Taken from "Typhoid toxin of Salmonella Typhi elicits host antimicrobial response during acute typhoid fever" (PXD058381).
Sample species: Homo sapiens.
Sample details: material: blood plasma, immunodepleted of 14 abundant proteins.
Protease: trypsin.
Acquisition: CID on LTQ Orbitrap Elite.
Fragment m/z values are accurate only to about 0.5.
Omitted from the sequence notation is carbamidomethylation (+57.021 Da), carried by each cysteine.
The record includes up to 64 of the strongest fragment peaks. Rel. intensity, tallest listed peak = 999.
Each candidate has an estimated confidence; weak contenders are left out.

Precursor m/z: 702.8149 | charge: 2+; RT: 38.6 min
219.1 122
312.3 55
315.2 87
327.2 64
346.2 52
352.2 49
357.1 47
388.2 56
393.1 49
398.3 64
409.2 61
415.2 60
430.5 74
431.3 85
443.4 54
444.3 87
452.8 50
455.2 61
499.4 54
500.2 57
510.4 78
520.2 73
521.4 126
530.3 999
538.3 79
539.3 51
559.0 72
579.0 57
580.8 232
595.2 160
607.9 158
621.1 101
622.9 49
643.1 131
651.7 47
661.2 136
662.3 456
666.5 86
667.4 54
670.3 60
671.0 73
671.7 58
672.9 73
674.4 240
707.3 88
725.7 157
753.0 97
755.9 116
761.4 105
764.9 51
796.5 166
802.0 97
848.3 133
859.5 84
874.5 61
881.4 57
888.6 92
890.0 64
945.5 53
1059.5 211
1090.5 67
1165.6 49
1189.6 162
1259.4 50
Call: EDTPNSVW(diox)EPAK (strong)
Chemical formula: C60H89N15O24 | Precursor error: -3.7 ppm | Backbone bonds with an ion: 7 of 11 | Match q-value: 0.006 | Residues whose order the peaks leave open: E1-D2, P4-N5, P10-K12
Annotation: 315.2 y3 | 346.2 b3 | 415.2 a4 | 444.3 y4 | 521.4 y9-H2O++ | 530.3 y9++ | 580.8 y10++ | 662.3 y5 | 761.4 y6 | 848.3 y7 | 945.5 y8-NH3 | 1059.5 y9 | 1090.5 b9